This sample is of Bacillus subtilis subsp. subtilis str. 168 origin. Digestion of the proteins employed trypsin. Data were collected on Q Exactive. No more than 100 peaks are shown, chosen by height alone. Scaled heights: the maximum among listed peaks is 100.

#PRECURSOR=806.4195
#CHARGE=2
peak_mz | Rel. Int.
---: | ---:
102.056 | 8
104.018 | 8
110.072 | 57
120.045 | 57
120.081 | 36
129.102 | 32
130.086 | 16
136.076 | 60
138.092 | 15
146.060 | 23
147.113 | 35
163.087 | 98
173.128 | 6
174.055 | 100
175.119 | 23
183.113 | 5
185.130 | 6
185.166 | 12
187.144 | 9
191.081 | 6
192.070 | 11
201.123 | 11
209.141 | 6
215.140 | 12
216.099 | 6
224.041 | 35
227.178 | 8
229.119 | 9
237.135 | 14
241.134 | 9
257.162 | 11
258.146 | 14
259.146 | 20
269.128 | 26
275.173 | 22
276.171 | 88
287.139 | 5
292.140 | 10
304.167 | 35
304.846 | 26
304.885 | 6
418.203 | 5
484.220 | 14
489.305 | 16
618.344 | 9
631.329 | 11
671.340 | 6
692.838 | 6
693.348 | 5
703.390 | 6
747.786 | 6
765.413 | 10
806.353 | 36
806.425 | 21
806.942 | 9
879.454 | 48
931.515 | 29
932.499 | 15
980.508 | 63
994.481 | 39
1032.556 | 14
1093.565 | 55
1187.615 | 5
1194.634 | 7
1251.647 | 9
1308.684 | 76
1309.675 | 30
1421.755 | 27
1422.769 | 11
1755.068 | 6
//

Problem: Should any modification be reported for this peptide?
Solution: Yes, the peptide carries oxidation to kynurenine on W1.

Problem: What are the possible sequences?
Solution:
#1 W[+3.9949]LGGTLTNFETIQK	fairly high, 90%

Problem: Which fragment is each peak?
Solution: 102.06 = E immonium | 120.08 = F immonium | 129.10 = y1-H2O | 130.09 = y1-NH3 | 147.11 = y1 | 163.09 = a1 | 187.14 = internal TL-CO | 215.14 = internal TL | 216.10 = internal TN | 257.16 = y2-H2O | 258.15 = y2-NH3 | 275.17 = y2 | 276.17 = a2 | 304.17 = b2 | 418.20 = b4 | 489.31 = y4 | 618.34 = y5 | 765.41 = y6 | 806.43 = precursor++ | 879.45 = y7 | 980.51 = y8 | 994.48 = b9 | 1194.63 = y10 | 1251.65 = y11 | 1308.68 = y12 | 1421.76 = y13 | 1422.77 = y13 isotope

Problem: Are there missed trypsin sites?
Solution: Zero.

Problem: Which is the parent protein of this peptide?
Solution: Small ribosomal subunit protein uS2 (rpsB, P21464), residues 96 to 109.

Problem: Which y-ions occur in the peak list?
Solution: y1, y2, y4, y5, y6, y7, y8, y10, y11, y12 and y13.